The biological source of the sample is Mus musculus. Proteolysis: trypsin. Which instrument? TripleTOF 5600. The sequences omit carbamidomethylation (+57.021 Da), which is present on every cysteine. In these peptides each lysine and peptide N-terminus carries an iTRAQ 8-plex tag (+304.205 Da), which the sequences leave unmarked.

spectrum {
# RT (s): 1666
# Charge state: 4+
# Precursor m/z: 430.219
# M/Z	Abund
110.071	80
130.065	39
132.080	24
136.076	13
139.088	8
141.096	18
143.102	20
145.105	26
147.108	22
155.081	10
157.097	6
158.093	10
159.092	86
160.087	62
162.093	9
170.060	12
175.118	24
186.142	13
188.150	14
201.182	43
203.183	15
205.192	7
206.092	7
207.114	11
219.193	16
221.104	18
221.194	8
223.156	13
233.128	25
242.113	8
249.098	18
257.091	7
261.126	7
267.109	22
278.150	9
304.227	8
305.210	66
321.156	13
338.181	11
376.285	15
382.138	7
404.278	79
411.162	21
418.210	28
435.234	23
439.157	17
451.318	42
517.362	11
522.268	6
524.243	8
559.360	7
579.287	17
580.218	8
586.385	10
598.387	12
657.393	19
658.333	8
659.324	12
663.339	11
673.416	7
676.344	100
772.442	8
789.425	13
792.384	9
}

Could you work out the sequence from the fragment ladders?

Precursor m/z 430.219, charge 4+, neutral mass 1716.847 Da.

The y ladder begins at 19.018 (water plus a proton) and is read from the C-terminus:
y1 175.118: +156.100 = R
y2 338.181: +163.063 = Y
y3 435.234: +97.053 = P
y4 522.268: +87.034 = S
y5 579.287: +57.019 = G
y6 676.344: +97.057 = P
y7 789.425: +113.081 = L/I
Going from the last y ion to the whole peptide (MH+): 928.43 = a gap of unknown composition

Reading the b ions from the N-terminus, with a proton (1.007) as the start:
b? 663.339: +662.332 = a gap of unknown composition
b? 792.384: +129.045 = E

Joining the ladders at b 792.384 and y 789.425: 137.05 = H

These steps get as far as <662.332>EHLPGSPYR, leaving the gaps open. L is written for L/I.

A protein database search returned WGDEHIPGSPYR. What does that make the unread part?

662.332 = (itraq8)-WGD (calculated 662.333)
Calculated mass 1716.853 Da; observed 1716.847 Da.

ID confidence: 99%
Fragment ions:
110.071  immonium H
136.076  immonium Y
158.093  y1-NH3
159.092  immonium W
175.118  y1
242.113  int(PGS)
305.210  whole tag
321.156  y2-NH3
338.181  y2
382.138  int(DEH)
418.210  y3-NH3
435.234  y3
439.157  int(GDEH)
522.268  y4
579.287  y5
658.333  y6-H2O
663.339  b3
676.344  y6
789.425  y7
792.384  b4